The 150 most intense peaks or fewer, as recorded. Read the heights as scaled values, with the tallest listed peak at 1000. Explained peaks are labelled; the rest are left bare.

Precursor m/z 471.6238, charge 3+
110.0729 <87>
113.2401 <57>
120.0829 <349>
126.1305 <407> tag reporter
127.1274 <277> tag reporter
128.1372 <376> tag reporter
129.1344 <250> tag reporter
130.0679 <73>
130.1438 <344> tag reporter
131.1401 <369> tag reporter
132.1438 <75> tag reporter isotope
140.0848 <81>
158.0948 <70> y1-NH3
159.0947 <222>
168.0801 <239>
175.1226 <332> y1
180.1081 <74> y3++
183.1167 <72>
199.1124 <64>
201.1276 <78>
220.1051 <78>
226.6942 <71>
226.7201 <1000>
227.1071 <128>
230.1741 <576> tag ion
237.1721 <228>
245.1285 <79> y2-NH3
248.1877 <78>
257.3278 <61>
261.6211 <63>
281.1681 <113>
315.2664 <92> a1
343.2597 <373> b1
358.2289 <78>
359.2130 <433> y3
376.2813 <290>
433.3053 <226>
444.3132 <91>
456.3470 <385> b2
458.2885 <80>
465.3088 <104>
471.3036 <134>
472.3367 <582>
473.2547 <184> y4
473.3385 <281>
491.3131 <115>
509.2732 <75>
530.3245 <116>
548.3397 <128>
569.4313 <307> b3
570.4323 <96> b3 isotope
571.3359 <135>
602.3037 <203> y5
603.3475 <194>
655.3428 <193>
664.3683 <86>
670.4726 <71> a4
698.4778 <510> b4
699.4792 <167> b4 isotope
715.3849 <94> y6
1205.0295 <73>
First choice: (+229.16)-LLLELENPSR - very strong
Elemental formula: C60[13C]4H110N15[15N]O19
Intensity explained: 50%
Backbone bonds with an ion: 8 of 9
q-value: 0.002
Order not fixed by the main ion series: P8-S9

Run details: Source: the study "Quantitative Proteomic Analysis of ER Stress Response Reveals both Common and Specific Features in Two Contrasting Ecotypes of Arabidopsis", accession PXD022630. This sample is of Arabidopsis thaliana origin. Recorded for this sample: material: whole seedlings. Enzyme: trypsin. Run on Q Exactive, fragmented with HCD.